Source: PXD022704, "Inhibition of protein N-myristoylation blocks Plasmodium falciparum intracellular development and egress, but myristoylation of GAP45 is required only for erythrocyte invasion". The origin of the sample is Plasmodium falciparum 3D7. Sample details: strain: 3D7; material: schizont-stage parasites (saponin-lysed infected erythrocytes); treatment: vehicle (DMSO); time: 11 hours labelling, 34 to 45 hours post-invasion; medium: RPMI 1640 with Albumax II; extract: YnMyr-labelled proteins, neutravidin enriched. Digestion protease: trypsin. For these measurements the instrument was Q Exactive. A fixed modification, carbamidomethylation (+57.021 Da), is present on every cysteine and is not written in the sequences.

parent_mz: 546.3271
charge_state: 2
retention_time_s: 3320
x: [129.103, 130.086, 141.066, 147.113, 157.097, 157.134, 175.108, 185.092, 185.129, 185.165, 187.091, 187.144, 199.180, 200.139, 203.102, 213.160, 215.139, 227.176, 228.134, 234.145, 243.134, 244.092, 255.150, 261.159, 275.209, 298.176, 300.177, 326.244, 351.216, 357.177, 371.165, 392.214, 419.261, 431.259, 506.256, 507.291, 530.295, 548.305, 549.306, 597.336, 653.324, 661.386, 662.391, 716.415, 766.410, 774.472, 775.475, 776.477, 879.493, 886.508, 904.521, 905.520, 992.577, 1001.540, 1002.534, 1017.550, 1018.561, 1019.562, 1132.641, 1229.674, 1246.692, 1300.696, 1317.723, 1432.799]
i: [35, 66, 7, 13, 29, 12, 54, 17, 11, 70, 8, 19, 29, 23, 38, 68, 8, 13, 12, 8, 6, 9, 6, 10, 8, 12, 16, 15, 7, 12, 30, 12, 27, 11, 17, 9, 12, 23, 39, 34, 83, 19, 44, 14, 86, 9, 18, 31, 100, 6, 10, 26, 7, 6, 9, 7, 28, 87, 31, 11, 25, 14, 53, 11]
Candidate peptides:
#1 VLIIFNSASK: very high
Elemental formula: C51H86N12O14; Monoisotopic mass: 1090.6386 Da; Error: +0.9 ppm; Protein match: Glutathione peroxidase (PF3D7_1212000, Q8I5T2); Protein positions: 66-75
Interpreted peaks: y1-H2O (129.103), y1-NH3 (130.086), y1 (147.113), a2 (185.165), b2 (213.160), y2 (234.145), b3 (326.244), y4 (392.214), y5 (506.256), y6 (653.324), y7 (766.410), y8 (879.493), y9 (992.577)